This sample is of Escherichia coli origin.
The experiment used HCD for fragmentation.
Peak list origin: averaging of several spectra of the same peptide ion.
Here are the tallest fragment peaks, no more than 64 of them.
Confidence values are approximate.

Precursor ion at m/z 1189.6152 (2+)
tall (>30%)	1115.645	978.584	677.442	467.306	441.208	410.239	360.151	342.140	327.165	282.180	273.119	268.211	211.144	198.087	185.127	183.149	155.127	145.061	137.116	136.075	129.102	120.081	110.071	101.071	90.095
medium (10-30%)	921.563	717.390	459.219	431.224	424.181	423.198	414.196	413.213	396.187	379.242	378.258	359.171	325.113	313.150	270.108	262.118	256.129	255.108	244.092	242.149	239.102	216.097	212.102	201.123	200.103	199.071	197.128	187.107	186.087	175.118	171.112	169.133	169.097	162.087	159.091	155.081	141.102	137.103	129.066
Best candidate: SGQSVIFNESVDHGPFPLAQLK(+8) (99%)
Modifications: a heavy SILAC label on K22; Molecular formula: C101[13C]6H164N26[15N]2O33; Calculated monoisotopic mass: 2377.2158 Da; Backbone bonds with an ion: 11 of 21; Source protein: Protein YdgA (ydgA, P77804); Location: 86-107; Order taken from the database: S1-G2, I6-D12, P15-F16, P17-L18, A19-Q20
Annotation: Imm-Q at 101.07; Imm-H at 110.07; Imm-F at 120.08; y1-H2O at 137.12; b2 at 145.06; y1 at 155.13; b3-H2O at 255.11; y2 at 268.21; b3 at 273.12; internal PLA at 282.18; b4-H2O at 342.14; b4 at 360.15; y3-H2O at 378.26; y3-NH3 at 379.24; internal PLAQ at 410.24; a5 at 431.22; b5-H2O at 441.21; b5 at 459.22; y4 at 467.31; y6 at 677.44; y8 at 921.56; y9 at 978.58; y10 at 1115.65